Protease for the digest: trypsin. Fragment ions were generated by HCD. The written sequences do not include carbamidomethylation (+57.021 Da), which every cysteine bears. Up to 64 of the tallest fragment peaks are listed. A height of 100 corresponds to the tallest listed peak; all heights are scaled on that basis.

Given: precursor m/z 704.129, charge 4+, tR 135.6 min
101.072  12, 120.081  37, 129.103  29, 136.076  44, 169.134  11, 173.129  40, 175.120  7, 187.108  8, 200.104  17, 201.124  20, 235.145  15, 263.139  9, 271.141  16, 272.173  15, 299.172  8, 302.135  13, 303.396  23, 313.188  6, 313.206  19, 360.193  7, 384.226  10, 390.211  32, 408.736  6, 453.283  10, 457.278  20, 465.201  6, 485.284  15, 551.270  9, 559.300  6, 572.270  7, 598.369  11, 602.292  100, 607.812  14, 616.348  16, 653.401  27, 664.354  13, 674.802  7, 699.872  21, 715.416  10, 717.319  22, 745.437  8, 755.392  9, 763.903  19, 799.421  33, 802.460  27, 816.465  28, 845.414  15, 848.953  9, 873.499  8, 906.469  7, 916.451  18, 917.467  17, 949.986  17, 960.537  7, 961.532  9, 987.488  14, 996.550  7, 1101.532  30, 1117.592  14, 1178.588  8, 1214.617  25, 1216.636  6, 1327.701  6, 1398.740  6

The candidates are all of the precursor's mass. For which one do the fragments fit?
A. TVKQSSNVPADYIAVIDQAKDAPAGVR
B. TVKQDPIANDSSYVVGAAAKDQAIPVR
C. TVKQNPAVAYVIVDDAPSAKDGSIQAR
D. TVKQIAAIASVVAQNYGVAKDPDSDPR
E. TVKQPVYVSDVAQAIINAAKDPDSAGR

The peptide is TVKQPVYVSDVAQAIINAAKDPDSAGR (E).

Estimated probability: 0.99
Peak annotations:
101.072 imm(Q)
136.076 imm(Y)
173.129 a2
175.120 y1
187.108 VS internal
200.104 AQ internal
201.124 b2
235.145 VY-CO internal
263.139 VY internal
271.141 AQA internal
299.172 VAQ internal
302.135 VSD internal
313.188 QAI internal
360.193 PVY internal
384.226 AQAI internal
390.211 y4
408.736 b7++
453.283 VKQP internal
457.278 b4
465.201 YVSD internal
551.270 y11++
559.300 b10++
602.292 y6
607.812 y12++
653.401 b6
664.354 y13++
699.872 y14++
717.319 y7
755.392 y15-NH3++
763.903 y15++
799.421 y16++
816.465 b7
845.414 y8
848.953 y17++
906.469 y18++
916.451 y9
949.986 y19++
987.488 y10
1101.532 y11
1117.592 b10
1214.617 y12
1327.701 y13
1398.740 y14
Probable second peptide in the scan: LSFPGGCLVGCSAGFLNVPR [z=3] - y2 272.173, y4 485.284, y5 598.369, y6 745.437, y7 802.460, y8 873.499